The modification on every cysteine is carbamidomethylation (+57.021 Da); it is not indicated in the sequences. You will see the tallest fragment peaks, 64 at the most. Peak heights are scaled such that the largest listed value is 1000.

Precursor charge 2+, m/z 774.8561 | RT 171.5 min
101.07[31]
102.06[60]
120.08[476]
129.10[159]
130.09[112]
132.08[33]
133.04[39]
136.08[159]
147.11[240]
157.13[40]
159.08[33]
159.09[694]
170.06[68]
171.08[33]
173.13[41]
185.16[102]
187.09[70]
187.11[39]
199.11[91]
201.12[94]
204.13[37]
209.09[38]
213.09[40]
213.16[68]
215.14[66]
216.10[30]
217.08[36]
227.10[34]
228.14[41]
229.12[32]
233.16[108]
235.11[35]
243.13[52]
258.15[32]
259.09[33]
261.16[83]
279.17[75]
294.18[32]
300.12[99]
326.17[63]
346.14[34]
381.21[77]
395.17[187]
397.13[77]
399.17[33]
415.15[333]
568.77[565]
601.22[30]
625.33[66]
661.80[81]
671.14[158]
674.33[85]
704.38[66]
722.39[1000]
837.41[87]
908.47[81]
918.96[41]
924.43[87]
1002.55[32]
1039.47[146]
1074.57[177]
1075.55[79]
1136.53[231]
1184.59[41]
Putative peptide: EPWPN[Deamidated]SDPPFSFK
Match confidence: confident, 99%
Close rivals: none
PTMs: deamidation on N5
Elemental formula: C74H97N15O22
Monoisotopic mass: 1547.6933 Da
Error: +2.8 ppm
Protein match: Integrin beta-4 (ITGB4, P16144)
Residues: 192-204
Species: Homo sapiens
Neutral mass: 1547.698 Da
Peak identities:
ion	m/z
y_6	722.39
immonium W	159.09
y_10++	568.77
immonium F	120.08
int. PN[Deamidated]SD	415.15
y_1	147.11
y_10	1136.53
b_3-H2O	395.17
y_1-H2O	129.10
y_9	1039.47
y_1-NH3	130.09
int. PN[Deamidated]S	300.12
a_2	199.11
y_7	837.41
y_8	924.43
y_11++	661.80
y_3	381.21
y_5	625.33
y_6-H2O	704.38
a_1	102.06
int. PN[Deamidated]	213.09
b_2-H2O	209.09
int. FS	235.11
b_2	227.10
int. WPN[Deamidated]	399.17
y_2	294.18

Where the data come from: Sample: Homo sapiens. Proteolysis: trypsin. Fragmentation by HCD.